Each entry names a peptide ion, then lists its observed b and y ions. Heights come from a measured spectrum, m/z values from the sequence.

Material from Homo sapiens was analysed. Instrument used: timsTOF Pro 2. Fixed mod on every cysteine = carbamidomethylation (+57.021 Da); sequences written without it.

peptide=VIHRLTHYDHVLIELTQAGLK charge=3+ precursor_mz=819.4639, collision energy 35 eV
m/z=1155.640, I=0.60 [b(20)^2+]
m/z=1135.601, I=0.85 [b(9)]
m/z=1099.097, I=0.66 [b(19)^2+]
m/z=1085.656, I=0.34 [y(10)]
m/z=972.572, I=0.68 [y(9)]
m/z=863.973, I=0.82 [b(14)^2+]
m/z=859.488, I=0.58 [y(8)]
m/z=800.441, I=1.00 [y(14)^2+]
m/z=799.452, I=0.58 [b(13)^2+]
m/z=742.910, I=0.75 [b(12)^2+]
m/z=730.446, I=0.25 [y(7)]
m/z=686.368, I=0.53 [b(11)^2+]
m/z=636.833, I=0.94 [b(10)^2+]
m/z=617.362, I=0.72 [y(6)]
m/z=568.304, I=0.76 [b(9)^2+]

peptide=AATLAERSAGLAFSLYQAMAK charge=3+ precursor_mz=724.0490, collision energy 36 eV
m/z=1459.790, I=0.18 [b(15)]
m/z=1457.746, I=0.10 [y(14)]
m/z=1370.714, I=0.14 [y(13)]
m/z=1346.706, I=0.02 [b(14)]
m/z=1299.677, I=0.23 [y(12)]
m/z=1259.674, I=0.25 [b(13)]
m/z=1129.571, I=0.14 [y(10)]
m/z=1112.606, I=0.44 [b(12)]
m/z=1058.534, I=0.37 [y(9)]
m/z=1050.051, I=0.24 [y(20)^2+]
m/z=1041.569, I=0.34 [b(11)]
m/z=1014.533, I=0.26 [y(19)^2+]
m/z=964.009, I=0.20 [y(18)^2+]
m/z=928.485, I=0.64 [b(10)]
m/z=911.478, I=0.26 [b(18)^2+]
m/z=911.466, I=0.96 [y(8)]
m/z=907.467, I=0.31 [y(17)^2+]
m/z=871.948, I=0.35 [y(16)^2+]
m/z=871.463, I=0.30 [b(9)]
m/z=824.433, I=0.25 [y(7)]
m/z=811.930, I=0.27 [b(16)^2+]
m/z=807.427, I=0.21 [y(15)^2+]
m/z=800.426, I=0.37 [b(8)]
m/z=730.399, I=0.14 [b(15)^2+]
m/z=729.376, I=0.09 [y(14)^2+]
m/z=713.394, I=0.07 [b(7)]
m/z=711.349, I=1.00 [y(6)]
m/z=673.857, I=0.25 [b(14)^2+]
m/z=650.342, I=0.21 [y(12)^2+]
m/z=630.341, I=0.32 [b(13)^2+]
m/z=565.289, I=0.05 [y(10)^2+]
m/z=557.293, I=0.23 [b(6)]
m/z=556.807, I=0.48 [b(12)^2+]
m/z=548.286, I=0.17 [y(5)]
m/z=529.771, I=0.30 [y(9)^2+]
m/z=521.288, I=0.27 [b(11)^2+]
m/z=464.746, I=0.22 [b(10)^2+]
m/z=456.236, I=0.32 [y(8)^2+]
m/z=436.235, I=0.26 [b(9)^2+]
m/z=428.250, I=0.21 [b(5)]
m/z=420.228, I=0.35 [y(4)]
m/z=357.213, I=0.29 [b(4)]
m/z=356.178, I=0.30 [y(6)^2+]
m/z=349.190, I=0.29 [y(3)]
m/z=244.129, I=0.23 [b(3)]

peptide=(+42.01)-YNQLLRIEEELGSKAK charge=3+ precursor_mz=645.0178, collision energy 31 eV
m/z=1330.664, I=0.10 [b(10)]
m/z=1201.621, I=0.26 [b(9)]
m/z=990.510, I=0.49 [y(9)]
m/z=943.536, I=0.44 [b(7)]
m/z=864.486, I=0.77 [y(15)^2+]
m/z=861.468, I=0.62 [y(8)]
m/z=830.452, I=0.38 [b(6)]
m/z=807.465, I=0.55 [y(14)^2+]
m/z=743.435, I=0.65 [y(13)^2+]
m/z=732.425, I=0.76 [y(7)]
m/z=686.893, I=1.00 [y(12)^2+]
m/z=674.351, I=0.38 [b(5)]
m/z=630.351, I=0.78 [y(11)^2+]
m/z=603.382, I=0.70 [y(6)]
m/z=561.267, I=0.43 [b(4)]
m/z=552.301, I=0.64 [y(10)^2+]
m/z=490.298, I=0.53 [y(5)]
m/z=472.272, I=0.61 [b(7)^2+]
m/z=448.183, I=0.26 [b(3)]
m/z=433.277, I=0.55 [y(4)]
m/z=431.237, I=0.49 [y(8)^2+]
m/z=415.730, I=0.90 [b(6)^2+]
m/z=366.716, I=0.68 [y(7)^2+]
m/z=320.124, I=0.49 [b(2)]
m/z=245.653, I=0.96 [y(5)^2+]
m/z=218.150, I=0.70 [y(2)]

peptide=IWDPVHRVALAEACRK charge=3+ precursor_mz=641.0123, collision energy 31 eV
m/z=1017.551, I=0.13 [y(9)]
m/z=1003.547, I=0.03 [b(8)]
m/z=918.483, I=0.12 [y(8)]
m/z=904.479, I=0.56 [b(7)]
m/z=904.473, I=0.32 [y(15)^2+]
m/z=847.445, I=0.30 [y(7)]
m/z=811.433, I=1.00 [y(14)^2+]
m/z=753.920, I=0.61 [y(13)^2+]
m/z=734.361, I=0.20 [y(6)]
m/z=705.393, I=0.25 [y(12)^2+]
m/z=655.859, I=0.39 [y(11)^2+]
m/z=629.856, I=0.25 [b(11)^2+]
m/z=594.338, I=0.23 [b(10)^2+]
m/z=587.330, I=0.36 [y(10)^2+]
m/z=537.796, I=0.67 [b(9)^2+]
m/z=534.282, I=0.28 [y(4)]
m/z=512.250, I=0.29 [b(4)]
m/z=502.277, I=0.50 [b(8)^2+]
m/z=415.198, I=0.21 [b(3)]
m/z=300.171, I=0.24 [b(2)]

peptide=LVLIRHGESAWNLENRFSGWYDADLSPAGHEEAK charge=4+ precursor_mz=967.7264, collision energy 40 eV
m/z=1515.746, I=0.24 [b(26)^2+]
m/z=1472.230, I=0.30 [b(25)^2+]
m/z=1415.688, I=0.22 [b(24)^2+]
m/z=1322.656, I=0.05 [b(22)^2+]
m/z=1265.143, I=0.41 [b(21)^2+]
m/z=1183.611, I=0.50 [b(20)^2+]
m/z=1076.621, I=0.22 [b(10)]
m/z=1038.521, I=0.25 [y(10)]
m/z=925.437, I=0.46 [y(9)]
m/z=838.405, I=1.00 [y(8)]
m/z=751.842, I=0.43 [y(14)^2+]
m/z=745.417, I=0.50 [b(13)^2+]
m/z=741.353, I=0.52 [y(7)]
m/z=688.875, I=0.51 [b(12)^2+]
m/z=670.315, I=0.47 [y(6)]
m/z=670.310, I=0.43 [y(13)^2+]
m/z=631.854, I=0.58 [b(11)^2+]
m/z=613.294, I=0.50 [y(5)]
m/z=612.796, I=0.26 [y(12)^2+]
m/z=577.278, I=0.35 [y(11)^2+]
m/z=538.814, I=0.59 [b(10)^2+]
m/z=519.764, I=0.76 [y(10)^2+]
m/z=476.235, I=0.32 [y(4)]
m/z=463.222, I=0.63 [y(9)^2+]
m/z=419.706, I=0.85 [y(8)^2+]
m/z=347.193, I=0.34 [y(3)]
m/z=335.661, I=0.59 [y(6)^2+]
m/z=218.150, I=0.46 [y(2)]

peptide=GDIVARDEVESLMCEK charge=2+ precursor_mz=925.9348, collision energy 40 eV
m/z=1415.683, I=0.47 [b(13)]
m/z=1284.643, I=0.92 [b(12)]
m/z=1239.523, I=0.09 [y(10)]
m/z=1171.559, I=0.50 [b(11)]
m/z=1084.527, I=0.39 [b(10)]
m/z=896.385, I=1.00 [y(7)]
m/z=767.343, I=0.71 [y(6)]
m/z=727.373, I=0.60 [b(7)]
m/z=612.346, I=0.93 [b(6)]
m/z=567.227, I=0.58 [y(4)]

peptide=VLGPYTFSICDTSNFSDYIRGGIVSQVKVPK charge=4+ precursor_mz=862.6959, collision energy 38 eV
m/z=1541.271, I=0.24 [y(27)^2+]
m/z=1459.740, I=0.23 [y(26)^2+]
m/z=1439.689, I=0.20 [b(26)^2+]
m/z=1409.216, I=0.21 [y(25)^2+]
m/z=1354.635, I=0.16 [b(12)]
m/z=1335.681, I=0.21 [y(24)^2+]
m/z=1282.610, I=0.32 [b(23)^2+]
m/z=1253.587, I=0.07 [b(11)]
m/z=1235.623, I=0.28 [y(22)^2+]
m/z=1226.068, I=0.16 [b(22)^2+]
m/z=1169.046, I=0.32 [b(20)^2+]
m/z=1155.608, I=0.36 [y(21)^2+]
m/z=1138.560, I=0.34 [b(10)]
m/z=1098.095, I=0.25 [y(20)^2+]
m/z=1047.571, I=0.24 [y(19)^2+]
m/z=1004.055, I=0.37 [y(18)^2+]
m/z=997.640, I=0.09 [y(9)]
m/z=978.529, I=0.19 [b(9)]
m/z=947.033, I=0.51 [y(17)^2+]
m/z=884.556, I=0.17 [y(8)]
m/z=873.499, I=1.00 [y(16)^2+]
m/z=865.445, I=0.35 [b(8)]
m/z=829.983, I=0.30 [y(15)^2+]
m/z=785.488, I=0.34 [y(7)]
m/z=778.413, I=0.38 [b(7)]
m/z=772.470, I=0.65 [y(14)^2+]
m/z=698.456, I=0.24 [y(6)]
m/z=690.938, I=0.26 [y(13)^2+]
m/z=634.396, I=0.51 [y(12)^2+]
m/z=631.345, I=0.27 [b(6)]
m/z=570.397, I=0.12 [y(5)]
m/z=530.297, I=0.48 [b(5)]
m/z=471.329, I=0.19 [y(4)]
m/z=442.782, I=0.47 [y(8)^2+]
m/z=343.234, I=0.18 [y(3)]
m/z=270.181, I=0.22 [b(3)]
m/z=244.166, I=0.17 [y(2)]

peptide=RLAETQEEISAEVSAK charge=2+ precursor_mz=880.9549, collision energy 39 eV
m/z=1456.728, I=0.49 [b(13)]
m/z=1070.548, I=1.00 [b(9)]
m/z=699.378, I=0.60 [b(6)]
m/z=533.293, I=0.79 [y(5)]
m/z=305.182, I=0.65 [y(3)]

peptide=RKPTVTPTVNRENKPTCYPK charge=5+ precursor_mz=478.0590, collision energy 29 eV
m/z=803.904, I=1.00 [y(13)^2+]
m/z=765.360, I=0.71 [y(6)]
m/z=753.380, I=0.54 [y(12)^2+]
m/z=747.413, I=0.12 [b(13)^2+]
m/z=683.420, I=0.49 [b(6)]
m/z=668.307, I=0.47 [y(5)]
m/z=646.824, I=0.46 [y(10)^2+]
m/z=582.372, I=0.55 [b(5)]
m/z=567.260, I=0.48 [y(4)]
m/z=483.304, I=0.55 [b(4)]
m/z=407.229, I=0.41 [y(3)]
m/z=285.203, I=0.78 [b(2)]

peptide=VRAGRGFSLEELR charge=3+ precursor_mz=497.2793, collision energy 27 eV
m/z=950.494, I=0.26 [y(8)]
m/z=746.404, I=0.23 [y(6)]
m/z=695.881, I=0.33 [y(12)^2+]
m/z=659.372, I=0.36 [y(5)]
m/z=658.359, I=1.00 [b(12)^2+]
m/z=617.831, I=0.50 [y(11)^2+]
m/z=601.817, I=0.82 [b(11)^2+]
m/z=546.288, I=0.52 [y(4)]
m/z=537.296, I=0.70 [b(10)^2+]
m/z=472.775, I=0.44 [b(9)^2+]
m/z=417.246, I=0.37 [y(3)]
m/z=330.190, I=0.39 [y(5)^2+]
m/z=288.203, I=0.40 [y(2)]
m/z=273.648, I=0.66 [y(4)^2+]

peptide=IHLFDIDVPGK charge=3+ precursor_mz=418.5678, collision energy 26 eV
m/z=854.441, I=0.64 [b(7)]
m/z=743.393, I=0.44 [y(7)]
m/z=739.414, I=0.39 [b(6)]
m/z=626.330, I=0.53 [b(5)]
m/z=515.282, I=0.68 [y(5)]
m/z=511.303, I=0.14 [b(4)]
m/z=400.255, I=0.64 [y(4)]
m/z=364.234, I=0.64 [b(3)]
m/z=301.187, I=1.00 [y(3)]
m/z=251.150, I=0.69 [b(2)]
m/z=204.134, I=1.00 [y(2)]

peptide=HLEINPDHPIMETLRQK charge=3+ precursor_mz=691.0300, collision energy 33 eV
m/z=1426.678, I=0.12 [b(12)]
m/z=1166.595, I=0.19 [b(10)]
m/z=962.989, I=0.32 [b(16)^2+]
m/z=956.458, I=0.19 [b(8)]
m/z=898.959, I=0.28 [b(15)^2+]
m/z=819.400, I=0.14 [b(7)]
m/z=774.447, I=1.00 [y(6)]
m/z=764.367, I=0.19 [b(13)^2+]
m/z=713.843, I=0.18 [b(12)^2+]
m/z=684.359, I=0.04 [y(11)^2+]
m/z=649.322, I=0.06 [b(11)^2+]
m/z=645.404, I=0.33 [y(5)]
m/z=607.320, I=0.11 [b(5)]
m/z=583.801, I=0.31 [b(10)^2+]
m/z=544.357, I=0.17 [y(4)]
m/z=527.259, I=0.28 [b(9)^2+]
m/z=493.277, I=0.10 [b(4)]
m/z=478.733, I=0.24 [b(8)^2+]
m/z=431.272, I=0.36 [y(3)]
m/z=410.203, I=0.30 [b(7)^2+]
m/z=380.193, I=0.18 [b(3)]
m/z=251.150, I=0.34 [b(2)]

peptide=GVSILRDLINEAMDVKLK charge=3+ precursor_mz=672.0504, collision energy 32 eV
m/z=1626.852, I=0.14 [b(15)]
m/z=1527.784, I=0.13 [b(14)]
m/z=1412.757, I=0.16 [b(13)]
m/z=1281.716, I=0.14 [b(12)]
m/z=1210.679, I=0.15 [b(11)]
m/z=1160.634, I=0.17 [y(10)]
m/z=1081.636, I=0.30 [b(10)]
m/z=1047.550, I=0.41 [y(9)]
m/z=967.594, I=0.45 [b(9)]
m/z=934.519, I=0.28 [b(17)^2+]
m/z=933.507, I=0.33 [y(8)]
m/z=929.527, I=0.53 [y(16)^2+]
m/z=886.011, I=0.32 [y(15)^2+]
m/z=877.977, I=0.18 [b(16)^2+]
m/z=854.509, I=0.79 [b(8)]
m/z=829.469, I=0.38 [y(14)^2+]
m/z=813.930, I=0.26 [b(15)^2+]
m/z=804.465, I=0.23 [y(7)]
m/z=772.927, I=0.24 [y(13)^2+]
m/z=764.395, I=0.27 [b(14)^2+]
m/z=741.425, I=0.43 [b(7)]
m/z=733.428, I=1.00 [y(6)]
m/z=641.362, I=0.21 [b(12)^2+]
m/z=626.398, I=0.31 [b(6)]
m/z=605.843, I=0.36 [b(11)^2+]
m/z=602.387, I=0.30 [y(5)]
m/z=580.821, I=0.33 [y(10)^2+]
m/z=541.322, I=0.21 [b(10)^2+]
m/z=524.279, I=0.92 [y(9)^2+]
m/z=487.360, I=0.19 [y(4)]
m/z=484.300, I=0.32 [b(9)^2+]
m/z=470.297, I=0.21 [b(5)]
m/z=467.257, I=0.18 [y(8)^2+]
m/z=427.758, I=0.61 [b(8)^2+]
m/z=402.736, I=0.67 [y(7)^2+]
m/z=388.292, I=0.37 [y(3)]
m/z=367.217, I=0.24 [y(6)^2+]
m/z=357.213, I=0.22 [b(4)]
m/z=301.697, I=0.24 [y(5)^2+]
m/z=244.129, I=0.16 [b(3)]